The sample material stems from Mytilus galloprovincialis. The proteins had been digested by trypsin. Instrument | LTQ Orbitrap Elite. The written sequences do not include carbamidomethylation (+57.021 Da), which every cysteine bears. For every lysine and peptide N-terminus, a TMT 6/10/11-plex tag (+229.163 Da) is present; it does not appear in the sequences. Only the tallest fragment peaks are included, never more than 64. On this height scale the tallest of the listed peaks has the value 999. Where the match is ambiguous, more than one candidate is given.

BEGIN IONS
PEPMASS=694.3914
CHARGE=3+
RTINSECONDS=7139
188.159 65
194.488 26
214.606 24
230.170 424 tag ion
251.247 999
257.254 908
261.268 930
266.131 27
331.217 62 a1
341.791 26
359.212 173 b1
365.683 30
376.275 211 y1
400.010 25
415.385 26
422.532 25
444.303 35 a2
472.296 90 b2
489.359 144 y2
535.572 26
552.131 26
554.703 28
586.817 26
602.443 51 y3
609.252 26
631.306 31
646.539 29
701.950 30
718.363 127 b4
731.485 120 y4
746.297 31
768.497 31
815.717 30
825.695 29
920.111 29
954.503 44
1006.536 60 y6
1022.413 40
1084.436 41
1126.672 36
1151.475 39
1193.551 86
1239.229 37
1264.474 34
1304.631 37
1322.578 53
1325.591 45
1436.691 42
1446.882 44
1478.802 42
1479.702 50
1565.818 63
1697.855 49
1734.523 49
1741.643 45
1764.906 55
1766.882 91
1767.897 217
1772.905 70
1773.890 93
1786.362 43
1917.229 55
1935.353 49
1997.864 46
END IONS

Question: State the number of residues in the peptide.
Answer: Its length is 11 residues.

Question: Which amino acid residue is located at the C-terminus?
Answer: Lysine (K).

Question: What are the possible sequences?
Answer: EIMDKCDEIIK, 0.99

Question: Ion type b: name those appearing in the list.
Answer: b1, b2 and b4.

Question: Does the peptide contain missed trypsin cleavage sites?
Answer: After K5; 1 in total.

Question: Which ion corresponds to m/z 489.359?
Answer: m/z 489.359 is due to y2, that is, the last 2 residues (IK), charge 1+.